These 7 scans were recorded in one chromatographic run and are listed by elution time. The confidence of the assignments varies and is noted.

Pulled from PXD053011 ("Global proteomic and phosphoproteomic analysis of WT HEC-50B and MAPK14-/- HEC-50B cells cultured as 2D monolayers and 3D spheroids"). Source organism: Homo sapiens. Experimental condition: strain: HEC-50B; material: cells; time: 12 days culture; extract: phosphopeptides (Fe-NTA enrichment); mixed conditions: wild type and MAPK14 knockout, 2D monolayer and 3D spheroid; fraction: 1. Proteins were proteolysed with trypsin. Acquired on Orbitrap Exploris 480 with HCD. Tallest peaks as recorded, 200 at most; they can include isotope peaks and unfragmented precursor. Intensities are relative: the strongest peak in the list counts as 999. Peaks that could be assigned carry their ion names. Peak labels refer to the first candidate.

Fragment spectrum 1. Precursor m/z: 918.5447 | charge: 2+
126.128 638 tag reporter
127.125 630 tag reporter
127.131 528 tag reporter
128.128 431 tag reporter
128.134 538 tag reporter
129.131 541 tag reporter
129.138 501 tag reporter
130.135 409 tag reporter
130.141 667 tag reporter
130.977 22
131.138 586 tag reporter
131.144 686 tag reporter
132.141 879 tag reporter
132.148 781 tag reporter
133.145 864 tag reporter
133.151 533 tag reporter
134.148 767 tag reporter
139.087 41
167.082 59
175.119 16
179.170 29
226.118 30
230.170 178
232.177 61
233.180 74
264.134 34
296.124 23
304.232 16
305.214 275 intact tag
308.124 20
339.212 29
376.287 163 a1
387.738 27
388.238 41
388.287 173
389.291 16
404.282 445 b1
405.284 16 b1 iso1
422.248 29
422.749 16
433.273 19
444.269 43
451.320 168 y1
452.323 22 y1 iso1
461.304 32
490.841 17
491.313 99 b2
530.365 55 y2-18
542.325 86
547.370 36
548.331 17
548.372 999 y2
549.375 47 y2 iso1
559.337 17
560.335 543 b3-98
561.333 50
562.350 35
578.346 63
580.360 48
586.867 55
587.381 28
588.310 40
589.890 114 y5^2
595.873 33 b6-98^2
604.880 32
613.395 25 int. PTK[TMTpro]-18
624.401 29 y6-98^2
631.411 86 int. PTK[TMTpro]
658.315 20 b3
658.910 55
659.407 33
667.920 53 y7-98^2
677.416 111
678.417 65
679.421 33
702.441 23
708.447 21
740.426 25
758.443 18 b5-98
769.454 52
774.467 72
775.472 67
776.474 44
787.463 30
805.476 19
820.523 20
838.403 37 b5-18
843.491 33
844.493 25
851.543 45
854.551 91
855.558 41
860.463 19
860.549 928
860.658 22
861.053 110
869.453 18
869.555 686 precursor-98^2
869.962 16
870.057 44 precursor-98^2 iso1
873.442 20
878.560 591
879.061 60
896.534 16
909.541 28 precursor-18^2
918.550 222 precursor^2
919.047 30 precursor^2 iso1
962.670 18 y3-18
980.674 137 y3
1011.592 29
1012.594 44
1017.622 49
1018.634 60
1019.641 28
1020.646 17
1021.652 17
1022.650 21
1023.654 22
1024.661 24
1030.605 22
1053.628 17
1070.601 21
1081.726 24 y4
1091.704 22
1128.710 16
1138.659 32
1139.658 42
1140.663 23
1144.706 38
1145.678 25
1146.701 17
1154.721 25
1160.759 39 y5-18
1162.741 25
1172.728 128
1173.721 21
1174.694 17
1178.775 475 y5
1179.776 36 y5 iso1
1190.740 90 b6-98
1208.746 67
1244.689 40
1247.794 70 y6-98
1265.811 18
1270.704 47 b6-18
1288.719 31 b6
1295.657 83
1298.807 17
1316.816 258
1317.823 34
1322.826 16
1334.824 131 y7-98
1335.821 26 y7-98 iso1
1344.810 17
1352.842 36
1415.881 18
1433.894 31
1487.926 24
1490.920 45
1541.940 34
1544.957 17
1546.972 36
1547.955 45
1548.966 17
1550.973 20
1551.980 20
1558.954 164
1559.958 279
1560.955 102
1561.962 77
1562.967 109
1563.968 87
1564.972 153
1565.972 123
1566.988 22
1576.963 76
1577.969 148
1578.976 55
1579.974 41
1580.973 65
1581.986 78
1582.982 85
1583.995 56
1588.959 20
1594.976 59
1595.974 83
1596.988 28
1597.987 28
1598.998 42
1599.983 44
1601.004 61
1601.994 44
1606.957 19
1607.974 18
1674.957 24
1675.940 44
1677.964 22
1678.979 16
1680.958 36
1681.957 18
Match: [TMTpro]-VSS[Phospho]PTK[TMTpro]PK[TMTpro]
Est. probability: 0.99
Mods: a TMTpro tag on the N-terminus, phosphorylation on S3, a TMTpro tag on K6 and a TMTpro tag on K8
Theoretical neutral mass: 1835.0739 Da
Error: +0.5 ppm
Backbone bonds with an ion: 7 of 7
Source protein: General transcription factor 3C polypeptide 2 (GTF3C2, Q8WUA4)
Organism: Homo sapiens

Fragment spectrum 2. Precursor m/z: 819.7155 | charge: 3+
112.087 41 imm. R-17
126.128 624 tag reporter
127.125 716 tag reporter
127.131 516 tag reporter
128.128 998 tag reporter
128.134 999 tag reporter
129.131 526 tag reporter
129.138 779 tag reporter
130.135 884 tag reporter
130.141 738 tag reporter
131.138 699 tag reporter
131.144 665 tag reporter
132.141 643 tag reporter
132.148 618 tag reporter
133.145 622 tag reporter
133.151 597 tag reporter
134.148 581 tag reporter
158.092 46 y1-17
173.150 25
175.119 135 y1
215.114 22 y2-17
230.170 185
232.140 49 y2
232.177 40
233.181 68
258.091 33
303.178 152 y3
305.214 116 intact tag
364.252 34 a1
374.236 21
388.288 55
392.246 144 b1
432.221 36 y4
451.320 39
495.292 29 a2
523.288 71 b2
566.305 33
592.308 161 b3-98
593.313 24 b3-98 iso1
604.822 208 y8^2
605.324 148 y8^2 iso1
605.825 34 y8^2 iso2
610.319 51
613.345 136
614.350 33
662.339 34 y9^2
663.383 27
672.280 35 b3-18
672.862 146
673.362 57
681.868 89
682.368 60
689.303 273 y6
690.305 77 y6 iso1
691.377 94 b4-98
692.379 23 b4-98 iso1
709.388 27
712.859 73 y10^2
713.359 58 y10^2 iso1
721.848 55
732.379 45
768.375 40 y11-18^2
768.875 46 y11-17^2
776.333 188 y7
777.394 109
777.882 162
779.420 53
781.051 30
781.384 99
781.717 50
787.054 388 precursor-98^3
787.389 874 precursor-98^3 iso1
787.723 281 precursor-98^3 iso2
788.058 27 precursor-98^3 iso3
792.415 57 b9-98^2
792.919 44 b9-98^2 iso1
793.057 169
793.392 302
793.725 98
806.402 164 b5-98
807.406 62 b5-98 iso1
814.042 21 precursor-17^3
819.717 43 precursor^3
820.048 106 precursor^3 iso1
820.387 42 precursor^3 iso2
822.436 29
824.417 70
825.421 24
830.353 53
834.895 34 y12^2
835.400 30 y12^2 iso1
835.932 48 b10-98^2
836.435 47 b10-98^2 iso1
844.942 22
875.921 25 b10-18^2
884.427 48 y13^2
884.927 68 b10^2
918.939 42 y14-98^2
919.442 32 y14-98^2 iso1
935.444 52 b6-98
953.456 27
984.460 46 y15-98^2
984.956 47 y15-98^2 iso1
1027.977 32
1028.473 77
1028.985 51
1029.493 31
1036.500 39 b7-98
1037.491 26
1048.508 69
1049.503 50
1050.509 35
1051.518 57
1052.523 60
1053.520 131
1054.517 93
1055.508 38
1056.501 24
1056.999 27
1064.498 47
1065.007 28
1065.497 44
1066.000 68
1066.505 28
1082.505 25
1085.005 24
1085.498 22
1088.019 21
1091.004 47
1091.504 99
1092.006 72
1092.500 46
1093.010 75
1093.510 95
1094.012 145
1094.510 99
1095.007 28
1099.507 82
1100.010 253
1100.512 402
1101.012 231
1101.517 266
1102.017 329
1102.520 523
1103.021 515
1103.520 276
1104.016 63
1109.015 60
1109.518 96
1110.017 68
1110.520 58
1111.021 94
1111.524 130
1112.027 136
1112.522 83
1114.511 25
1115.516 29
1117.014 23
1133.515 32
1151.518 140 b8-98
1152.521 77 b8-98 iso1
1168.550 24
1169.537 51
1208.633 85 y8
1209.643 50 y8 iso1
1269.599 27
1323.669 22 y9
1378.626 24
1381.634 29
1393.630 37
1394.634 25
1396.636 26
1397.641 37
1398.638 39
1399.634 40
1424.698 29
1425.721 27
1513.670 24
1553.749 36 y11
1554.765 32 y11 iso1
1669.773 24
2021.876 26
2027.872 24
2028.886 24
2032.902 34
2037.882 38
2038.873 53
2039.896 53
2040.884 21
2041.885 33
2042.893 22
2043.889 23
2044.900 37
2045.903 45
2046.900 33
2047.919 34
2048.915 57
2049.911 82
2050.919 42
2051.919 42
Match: [TMTpro]-SMS[Phospho]VDETDK[TMTpro]SPC[Carbamidomethyl]EAGR
Est. probability: 0.55
Not ruled out: [TMTpro]-SMSVDET[Phospho]DK[TMTpro]SPC[Carbamidomethyl]EAGR (0.40)
Source protein: Cordon-bleu protein-like 1 (COBLL1, Q53SF7)
Organism: Homo sapiens

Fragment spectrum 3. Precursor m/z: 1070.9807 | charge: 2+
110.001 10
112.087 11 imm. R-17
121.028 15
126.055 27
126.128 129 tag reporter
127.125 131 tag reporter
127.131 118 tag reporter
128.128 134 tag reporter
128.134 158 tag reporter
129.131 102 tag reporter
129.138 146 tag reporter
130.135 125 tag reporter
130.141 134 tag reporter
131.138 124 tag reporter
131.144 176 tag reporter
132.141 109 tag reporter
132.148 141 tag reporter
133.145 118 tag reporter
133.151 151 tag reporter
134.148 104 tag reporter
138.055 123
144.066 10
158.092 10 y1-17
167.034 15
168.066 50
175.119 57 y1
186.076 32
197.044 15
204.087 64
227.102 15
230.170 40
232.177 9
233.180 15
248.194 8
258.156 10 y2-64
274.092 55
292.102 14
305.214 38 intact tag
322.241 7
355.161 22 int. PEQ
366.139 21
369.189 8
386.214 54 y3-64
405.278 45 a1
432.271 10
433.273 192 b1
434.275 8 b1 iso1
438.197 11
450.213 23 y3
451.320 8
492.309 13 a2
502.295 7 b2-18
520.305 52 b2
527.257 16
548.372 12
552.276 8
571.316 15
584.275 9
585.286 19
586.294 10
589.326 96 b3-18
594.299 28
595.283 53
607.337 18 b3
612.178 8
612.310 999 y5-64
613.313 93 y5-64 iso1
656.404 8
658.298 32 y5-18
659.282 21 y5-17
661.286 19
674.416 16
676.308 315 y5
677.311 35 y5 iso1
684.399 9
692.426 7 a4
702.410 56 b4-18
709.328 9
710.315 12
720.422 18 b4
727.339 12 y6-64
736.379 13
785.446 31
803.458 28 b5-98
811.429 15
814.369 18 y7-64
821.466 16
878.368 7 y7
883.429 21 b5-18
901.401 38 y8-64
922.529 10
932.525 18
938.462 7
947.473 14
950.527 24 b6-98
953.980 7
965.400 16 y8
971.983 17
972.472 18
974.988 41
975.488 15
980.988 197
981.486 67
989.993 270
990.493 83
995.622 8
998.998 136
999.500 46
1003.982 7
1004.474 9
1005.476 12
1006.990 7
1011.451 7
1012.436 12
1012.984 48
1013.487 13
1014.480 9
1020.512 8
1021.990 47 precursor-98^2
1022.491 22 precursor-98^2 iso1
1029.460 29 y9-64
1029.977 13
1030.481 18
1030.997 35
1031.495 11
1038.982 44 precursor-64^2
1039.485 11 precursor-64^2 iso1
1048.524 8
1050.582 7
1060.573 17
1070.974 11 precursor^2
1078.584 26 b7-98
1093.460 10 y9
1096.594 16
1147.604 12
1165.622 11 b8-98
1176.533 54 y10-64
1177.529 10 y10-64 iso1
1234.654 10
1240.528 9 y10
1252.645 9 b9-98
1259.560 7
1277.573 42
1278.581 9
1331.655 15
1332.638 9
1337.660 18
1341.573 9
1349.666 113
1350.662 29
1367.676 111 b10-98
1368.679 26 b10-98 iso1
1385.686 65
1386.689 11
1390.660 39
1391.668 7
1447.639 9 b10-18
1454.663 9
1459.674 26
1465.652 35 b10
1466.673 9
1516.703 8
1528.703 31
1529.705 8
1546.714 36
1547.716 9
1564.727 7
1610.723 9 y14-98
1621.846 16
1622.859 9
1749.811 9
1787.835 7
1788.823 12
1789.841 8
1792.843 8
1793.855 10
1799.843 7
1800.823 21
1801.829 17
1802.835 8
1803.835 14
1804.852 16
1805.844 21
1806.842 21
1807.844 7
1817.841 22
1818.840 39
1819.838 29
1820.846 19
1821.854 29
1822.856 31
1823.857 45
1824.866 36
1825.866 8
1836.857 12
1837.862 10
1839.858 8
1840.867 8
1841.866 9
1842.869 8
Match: [TMTpro]-QSSLT[Phospho]FQSSDPEQM[Oxidation]R
Est. probability: 0.50
Not ruled out: [TMTpro]-QSSLTFQS[Phospho]SDPEQM[Oxidation]R (0.30); [TMTpro]-QSSLTFQSS[Phospho]DPEQM[Oxidation]R (0.15)
Source protein: Cordon-bleu protein-like 1 (COBLL1, Q53SF7)
Organism: Homo sapiens

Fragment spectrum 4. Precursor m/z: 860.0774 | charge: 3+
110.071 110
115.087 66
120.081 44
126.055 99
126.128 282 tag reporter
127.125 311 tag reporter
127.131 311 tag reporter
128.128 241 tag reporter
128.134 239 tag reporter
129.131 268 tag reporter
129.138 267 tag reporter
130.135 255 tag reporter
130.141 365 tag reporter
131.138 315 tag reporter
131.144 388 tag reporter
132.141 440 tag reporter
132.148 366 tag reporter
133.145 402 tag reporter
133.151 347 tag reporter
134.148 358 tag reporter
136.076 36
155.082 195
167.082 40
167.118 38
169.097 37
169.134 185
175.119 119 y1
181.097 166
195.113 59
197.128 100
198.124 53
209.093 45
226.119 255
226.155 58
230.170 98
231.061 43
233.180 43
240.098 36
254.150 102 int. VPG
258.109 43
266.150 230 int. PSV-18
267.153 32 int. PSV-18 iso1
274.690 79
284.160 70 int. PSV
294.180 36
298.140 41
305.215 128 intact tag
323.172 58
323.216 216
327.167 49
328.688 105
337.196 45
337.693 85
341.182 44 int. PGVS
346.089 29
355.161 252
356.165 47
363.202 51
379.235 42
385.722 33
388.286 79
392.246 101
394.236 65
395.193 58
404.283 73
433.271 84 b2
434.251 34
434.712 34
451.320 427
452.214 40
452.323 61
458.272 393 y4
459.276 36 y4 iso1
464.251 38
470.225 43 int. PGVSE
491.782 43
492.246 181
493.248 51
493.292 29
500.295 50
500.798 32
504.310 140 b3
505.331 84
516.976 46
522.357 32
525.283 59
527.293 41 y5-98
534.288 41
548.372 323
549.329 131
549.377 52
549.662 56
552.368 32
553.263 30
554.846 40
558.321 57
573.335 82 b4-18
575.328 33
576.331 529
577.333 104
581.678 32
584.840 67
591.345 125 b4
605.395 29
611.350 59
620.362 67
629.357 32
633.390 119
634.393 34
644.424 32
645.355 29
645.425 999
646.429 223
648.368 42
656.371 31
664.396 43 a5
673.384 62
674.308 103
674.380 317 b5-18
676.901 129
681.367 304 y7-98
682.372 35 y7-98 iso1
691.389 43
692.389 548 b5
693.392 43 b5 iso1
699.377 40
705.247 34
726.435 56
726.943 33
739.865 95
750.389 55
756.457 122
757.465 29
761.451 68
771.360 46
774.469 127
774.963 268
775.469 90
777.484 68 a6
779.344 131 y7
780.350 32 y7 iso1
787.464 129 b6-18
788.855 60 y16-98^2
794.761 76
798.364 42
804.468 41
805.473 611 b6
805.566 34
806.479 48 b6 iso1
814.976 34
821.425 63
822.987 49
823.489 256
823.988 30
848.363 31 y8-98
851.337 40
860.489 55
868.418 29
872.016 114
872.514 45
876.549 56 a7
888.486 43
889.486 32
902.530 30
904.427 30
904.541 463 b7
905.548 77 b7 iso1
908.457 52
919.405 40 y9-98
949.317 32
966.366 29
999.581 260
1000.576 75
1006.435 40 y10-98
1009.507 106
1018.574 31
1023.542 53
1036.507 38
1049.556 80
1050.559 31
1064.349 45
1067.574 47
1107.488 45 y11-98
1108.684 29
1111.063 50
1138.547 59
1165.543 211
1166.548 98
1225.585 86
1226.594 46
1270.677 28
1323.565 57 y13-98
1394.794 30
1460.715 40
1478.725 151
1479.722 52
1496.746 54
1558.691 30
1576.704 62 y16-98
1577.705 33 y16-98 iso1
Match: [TMTpro]-GAASTLVPGVSETSAS[Phospho]PGS[Phospho]PSVR
Est. probability: 0.85
Not ruled out: [TMTpro]-GAASTLVPGVSETS[Phospho]ASPGS[Phospho]PSVR (0.10)
Mods: a TMTpro tag on the N-terminus, phosphorylation on S16 and phosphorylation on S19
Theoretical neutral mass: 2577.2049 Da
Error: +2.1 ppm
Backbone bonds with an ion: 9 of 22
Source protein: Helicase SRCAP (SRCAP, Q6ZRS2)
Organism: Homo sapiens

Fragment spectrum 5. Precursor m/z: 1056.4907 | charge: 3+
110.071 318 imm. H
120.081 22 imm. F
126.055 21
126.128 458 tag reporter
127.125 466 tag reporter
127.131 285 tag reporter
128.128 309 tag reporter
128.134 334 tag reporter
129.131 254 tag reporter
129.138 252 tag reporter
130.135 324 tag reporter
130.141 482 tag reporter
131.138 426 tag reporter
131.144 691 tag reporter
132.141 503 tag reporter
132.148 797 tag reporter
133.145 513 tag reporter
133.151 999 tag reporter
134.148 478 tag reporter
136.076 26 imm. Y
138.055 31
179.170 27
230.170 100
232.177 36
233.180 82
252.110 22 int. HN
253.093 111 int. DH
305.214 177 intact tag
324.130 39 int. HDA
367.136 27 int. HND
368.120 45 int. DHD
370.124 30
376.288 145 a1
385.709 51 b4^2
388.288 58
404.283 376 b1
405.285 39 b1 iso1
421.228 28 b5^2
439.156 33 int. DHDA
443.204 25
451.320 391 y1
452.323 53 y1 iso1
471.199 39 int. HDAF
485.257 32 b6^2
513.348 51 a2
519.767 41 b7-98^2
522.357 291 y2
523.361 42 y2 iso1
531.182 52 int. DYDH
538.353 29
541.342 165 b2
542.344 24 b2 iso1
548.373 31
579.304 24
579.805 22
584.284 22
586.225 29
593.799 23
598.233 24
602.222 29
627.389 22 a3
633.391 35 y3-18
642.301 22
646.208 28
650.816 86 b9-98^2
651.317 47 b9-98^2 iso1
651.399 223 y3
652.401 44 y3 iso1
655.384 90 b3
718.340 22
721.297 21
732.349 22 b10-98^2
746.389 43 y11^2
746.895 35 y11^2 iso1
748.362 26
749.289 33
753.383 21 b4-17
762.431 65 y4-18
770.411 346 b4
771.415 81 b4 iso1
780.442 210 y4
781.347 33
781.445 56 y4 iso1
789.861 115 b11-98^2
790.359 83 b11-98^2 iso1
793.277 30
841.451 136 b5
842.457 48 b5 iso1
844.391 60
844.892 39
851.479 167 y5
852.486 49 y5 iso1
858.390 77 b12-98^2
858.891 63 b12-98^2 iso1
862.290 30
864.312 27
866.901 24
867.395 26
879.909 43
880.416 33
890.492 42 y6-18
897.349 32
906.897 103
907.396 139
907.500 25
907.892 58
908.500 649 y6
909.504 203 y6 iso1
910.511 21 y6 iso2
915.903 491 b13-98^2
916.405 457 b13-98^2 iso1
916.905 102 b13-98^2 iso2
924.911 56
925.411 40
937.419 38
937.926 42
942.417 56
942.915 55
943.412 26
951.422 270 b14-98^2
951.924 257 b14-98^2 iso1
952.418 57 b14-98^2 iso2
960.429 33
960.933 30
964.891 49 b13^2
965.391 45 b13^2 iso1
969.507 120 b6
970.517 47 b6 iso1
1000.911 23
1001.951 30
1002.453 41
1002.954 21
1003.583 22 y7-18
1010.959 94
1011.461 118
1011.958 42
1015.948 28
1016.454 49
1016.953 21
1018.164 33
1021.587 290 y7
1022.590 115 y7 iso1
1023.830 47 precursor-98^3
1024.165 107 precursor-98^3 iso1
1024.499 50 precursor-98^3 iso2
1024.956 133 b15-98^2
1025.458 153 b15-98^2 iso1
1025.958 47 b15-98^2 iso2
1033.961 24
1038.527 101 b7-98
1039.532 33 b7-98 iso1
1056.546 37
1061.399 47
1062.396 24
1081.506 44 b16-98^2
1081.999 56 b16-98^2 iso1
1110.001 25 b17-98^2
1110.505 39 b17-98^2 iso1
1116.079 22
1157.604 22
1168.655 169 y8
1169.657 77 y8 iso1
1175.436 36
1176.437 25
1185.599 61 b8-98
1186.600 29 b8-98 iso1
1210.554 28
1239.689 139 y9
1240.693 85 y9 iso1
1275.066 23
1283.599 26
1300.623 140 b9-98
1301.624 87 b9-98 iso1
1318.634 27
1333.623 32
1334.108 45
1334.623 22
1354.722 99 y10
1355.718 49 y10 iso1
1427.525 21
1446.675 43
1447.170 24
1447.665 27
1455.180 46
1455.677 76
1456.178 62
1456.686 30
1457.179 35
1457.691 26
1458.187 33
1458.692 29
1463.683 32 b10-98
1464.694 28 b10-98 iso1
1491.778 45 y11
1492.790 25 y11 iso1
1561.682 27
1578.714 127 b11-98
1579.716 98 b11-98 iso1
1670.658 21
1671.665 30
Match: [TMTpro]-VHNDAQS[Phospho]FDYDHDAFLGAEEAK[TMTpro]
Est. probability: 0.99
Mods: a TMTpro tag on the N-terminus, phosphorylation on S7 and a TMTpro tag on K22
Theoretical neutral mass: 3166.4530 Da
Error: -0.9 ppm
Backbone bonds with an ion: 17 of 21
Source protein: Calumenin (CALU, O43852)
Organism: Homo sapiens

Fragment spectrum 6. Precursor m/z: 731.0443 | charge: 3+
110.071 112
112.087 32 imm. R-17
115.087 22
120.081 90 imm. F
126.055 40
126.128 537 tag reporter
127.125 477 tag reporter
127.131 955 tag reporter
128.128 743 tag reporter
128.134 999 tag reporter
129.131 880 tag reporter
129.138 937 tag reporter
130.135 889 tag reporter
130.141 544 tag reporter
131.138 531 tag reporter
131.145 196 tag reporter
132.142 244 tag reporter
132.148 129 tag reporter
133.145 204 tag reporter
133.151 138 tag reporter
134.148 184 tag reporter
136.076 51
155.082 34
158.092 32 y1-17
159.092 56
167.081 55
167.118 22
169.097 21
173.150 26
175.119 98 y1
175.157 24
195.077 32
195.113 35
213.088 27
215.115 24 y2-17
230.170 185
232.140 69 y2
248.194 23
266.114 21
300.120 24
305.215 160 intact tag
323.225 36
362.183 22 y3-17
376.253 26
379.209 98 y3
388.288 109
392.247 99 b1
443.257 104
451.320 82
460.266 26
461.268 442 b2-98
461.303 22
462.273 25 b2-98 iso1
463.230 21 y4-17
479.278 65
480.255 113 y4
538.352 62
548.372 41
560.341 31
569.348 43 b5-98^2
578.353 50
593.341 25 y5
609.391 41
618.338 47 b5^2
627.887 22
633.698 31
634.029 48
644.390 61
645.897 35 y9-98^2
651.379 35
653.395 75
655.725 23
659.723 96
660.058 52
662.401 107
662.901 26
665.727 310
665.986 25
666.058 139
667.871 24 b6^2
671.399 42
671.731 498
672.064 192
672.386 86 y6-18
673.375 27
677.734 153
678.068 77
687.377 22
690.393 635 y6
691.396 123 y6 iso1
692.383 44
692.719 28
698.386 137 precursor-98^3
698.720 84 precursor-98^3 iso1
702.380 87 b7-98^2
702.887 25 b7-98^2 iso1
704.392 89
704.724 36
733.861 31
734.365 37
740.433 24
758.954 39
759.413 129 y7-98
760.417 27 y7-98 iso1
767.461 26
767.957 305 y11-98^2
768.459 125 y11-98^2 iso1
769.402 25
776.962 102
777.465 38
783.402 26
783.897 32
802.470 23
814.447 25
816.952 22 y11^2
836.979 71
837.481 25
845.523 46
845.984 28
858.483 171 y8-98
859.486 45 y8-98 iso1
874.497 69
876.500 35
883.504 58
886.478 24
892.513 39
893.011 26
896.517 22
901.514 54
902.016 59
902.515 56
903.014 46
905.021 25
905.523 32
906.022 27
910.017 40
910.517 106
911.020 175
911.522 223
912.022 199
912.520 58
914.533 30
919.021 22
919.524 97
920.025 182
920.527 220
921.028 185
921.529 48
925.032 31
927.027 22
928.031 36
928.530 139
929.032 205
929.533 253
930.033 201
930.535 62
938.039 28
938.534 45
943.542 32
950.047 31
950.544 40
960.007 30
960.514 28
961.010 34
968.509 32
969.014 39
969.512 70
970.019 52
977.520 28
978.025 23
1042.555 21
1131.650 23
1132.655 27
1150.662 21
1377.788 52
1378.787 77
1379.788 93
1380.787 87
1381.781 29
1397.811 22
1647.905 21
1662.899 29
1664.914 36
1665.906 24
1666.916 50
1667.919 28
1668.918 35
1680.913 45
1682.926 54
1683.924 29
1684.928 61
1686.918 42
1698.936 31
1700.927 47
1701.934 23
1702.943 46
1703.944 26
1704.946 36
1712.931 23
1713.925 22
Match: [TMTpro]-SS[Phospho]PFK[TMTpro]VS[Phospho]PLTFGR
Est. probability: 0.99
Mods: a TMTpro tag on the N-terminus, phosphorylation on S2, a TMTpro tag on K5 and phosphorylation on S7
Theoretical neutral mass: 2190.1137 Da
Error: -1.2 ppm
Backbone bonds with an ion: 10 of 12
Source protein: Caveolae-associated protein 2 (CAVIN2, O95810)
Organism: Homo sapiens

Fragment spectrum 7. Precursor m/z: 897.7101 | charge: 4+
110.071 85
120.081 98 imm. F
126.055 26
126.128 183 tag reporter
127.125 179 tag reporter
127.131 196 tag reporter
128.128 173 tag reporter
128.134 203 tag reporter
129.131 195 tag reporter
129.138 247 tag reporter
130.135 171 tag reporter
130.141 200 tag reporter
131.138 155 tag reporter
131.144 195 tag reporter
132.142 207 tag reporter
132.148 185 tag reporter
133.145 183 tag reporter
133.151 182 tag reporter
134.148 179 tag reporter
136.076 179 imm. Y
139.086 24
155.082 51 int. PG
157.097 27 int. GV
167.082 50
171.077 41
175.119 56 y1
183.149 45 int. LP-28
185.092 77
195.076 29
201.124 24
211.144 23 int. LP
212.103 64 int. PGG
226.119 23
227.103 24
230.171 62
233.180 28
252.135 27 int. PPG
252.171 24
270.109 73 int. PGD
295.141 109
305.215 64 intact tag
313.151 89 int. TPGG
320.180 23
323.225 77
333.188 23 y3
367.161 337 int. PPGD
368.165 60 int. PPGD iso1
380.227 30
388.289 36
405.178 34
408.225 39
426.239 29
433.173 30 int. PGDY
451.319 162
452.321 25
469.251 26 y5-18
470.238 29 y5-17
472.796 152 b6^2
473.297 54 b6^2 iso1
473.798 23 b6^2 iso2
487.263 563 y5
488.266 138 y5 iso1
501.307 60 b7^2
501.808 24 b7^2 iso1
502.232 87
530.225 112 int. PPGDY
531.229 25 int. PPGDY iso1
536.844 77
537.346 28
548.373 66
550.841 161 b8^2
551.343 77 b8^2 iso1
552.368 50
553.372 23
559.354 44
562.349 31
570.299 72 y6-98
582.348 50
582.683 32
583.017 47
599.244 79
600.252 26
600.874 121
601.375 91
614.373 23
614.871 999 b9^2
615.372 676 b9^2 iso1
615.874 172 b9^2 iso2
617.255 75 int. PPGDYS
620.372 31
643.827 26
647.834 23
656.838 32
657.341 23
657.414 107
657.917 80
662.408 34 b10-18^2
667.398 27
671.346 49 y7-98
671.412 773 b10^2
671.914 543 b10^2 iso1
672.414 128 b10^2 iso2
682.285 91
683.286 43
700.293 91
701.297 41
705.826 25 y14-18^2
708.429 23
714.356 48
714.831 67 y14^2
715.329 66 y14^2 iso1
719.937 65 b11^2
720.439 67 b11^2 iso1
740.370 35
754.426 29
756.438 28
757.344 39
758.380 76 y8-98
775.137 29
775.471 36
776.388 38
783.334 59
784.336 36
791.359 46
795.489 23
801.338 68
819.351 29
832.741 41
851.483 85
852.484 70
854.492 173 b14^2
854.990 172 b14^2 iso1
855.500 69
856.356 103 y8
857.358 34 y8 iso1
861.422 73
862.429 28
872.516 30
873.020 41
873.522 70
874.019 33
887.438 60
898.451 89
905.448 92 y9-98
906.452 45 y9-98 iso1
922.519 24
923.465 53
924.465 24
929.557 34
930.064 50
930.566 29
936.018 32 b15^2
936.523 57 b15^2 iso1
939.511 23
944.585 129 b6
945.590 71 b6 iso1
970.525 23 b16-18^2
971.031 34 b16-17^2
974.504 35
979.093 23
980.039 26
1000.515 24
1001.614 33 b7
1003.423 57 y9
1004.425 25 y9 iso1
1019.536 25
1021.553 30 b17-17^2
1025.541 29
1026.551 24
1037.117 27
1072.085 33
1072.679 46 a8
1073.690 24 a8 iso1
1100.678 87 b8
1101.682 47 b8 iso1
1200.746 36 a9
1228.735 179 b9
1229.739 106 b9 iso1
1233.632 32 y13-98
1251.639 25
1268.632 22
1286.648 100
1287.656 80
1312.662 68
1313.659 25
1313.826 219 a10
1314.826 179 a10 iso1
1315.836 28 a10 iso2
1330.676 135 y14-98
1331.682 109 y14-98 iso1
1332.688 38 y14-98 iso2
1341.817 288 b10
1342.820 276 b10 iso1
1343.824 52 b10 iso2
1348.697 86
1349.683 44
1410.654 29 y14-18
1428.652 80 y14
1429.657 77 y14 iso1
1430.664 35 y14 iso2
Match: [TMTpro]-RVVLGDGVQLPPGDYSTTPGGTLFSTT[Phospho]PGGTR
Est. probability: 0.95
Mods: a TMTpro tag on the N-terminus and phosphorylation on T27
Theoretical neutral mass: 3586.7993 Da
Error: +3.3 ppm
Backbone bonds with an ion: 14 of 31
Source protein: Eukaryotic translation initiation factor 4E-binding protein 1 (EIF4EBP1, Q13541)
Organism: Homo sapiens